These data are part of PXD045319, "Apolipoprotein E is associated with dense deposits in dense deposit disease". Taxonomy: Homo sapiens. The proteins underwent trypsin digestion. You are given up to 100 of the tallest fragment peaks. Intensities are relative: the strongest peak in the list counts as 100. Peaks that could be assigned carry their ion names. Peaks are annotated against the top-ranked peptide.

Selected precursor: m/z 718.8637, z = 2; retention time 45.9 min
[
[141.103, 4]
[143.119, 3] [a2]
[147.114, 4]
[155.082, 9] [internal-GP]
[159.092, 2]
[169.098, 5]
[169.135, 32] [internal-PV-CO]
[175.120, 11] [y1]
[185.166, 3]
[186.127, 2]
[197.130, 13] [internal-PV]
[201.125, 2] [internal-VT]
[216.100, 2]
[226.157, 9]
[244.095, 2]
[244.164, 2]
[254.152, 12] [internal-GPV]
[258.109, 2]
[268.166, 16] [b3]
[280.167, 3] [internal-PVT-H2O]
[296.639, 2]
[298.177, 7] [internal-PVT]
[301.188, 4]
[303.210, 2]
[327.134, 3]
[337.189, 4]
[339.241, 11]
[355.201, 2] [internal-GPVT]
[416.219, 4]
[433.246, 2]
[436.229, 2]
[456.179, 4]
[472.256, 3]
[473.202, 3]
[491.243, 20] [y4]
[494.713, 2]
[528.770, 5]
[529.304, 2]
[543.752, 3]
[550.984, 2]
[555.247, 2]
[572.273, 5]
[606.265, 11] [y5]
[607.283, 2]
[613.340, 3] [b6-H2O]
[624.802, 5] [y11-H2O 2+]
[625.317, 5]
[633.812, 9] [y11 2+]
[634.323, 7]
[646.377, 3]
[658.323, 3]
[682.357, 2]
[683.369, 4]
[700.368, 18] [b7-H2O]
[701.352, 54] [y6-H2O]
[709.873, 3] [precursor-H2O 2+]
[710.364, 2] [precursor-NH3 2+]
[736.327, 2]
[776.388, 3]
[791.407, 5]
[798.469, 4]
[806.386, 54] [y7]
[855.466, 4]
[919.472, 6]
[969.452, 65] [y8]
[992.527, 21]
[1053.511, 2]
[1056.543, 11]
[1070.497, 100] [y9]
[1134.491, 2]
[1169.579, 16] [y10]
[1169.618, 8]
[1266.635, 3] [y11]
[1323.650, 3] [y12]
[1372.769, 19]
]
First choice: IGPVTYSIDGC[Carbamidomethyl]VR (99%)
Modified residues: carbamidomethylation on C11
Molecular formula: C62H101N17O20S
Precursor mass error: -0.1 ppm
Share of listed intensity explained: 69%
Residues whose order the peaks leave open: S7-I8, G10-V12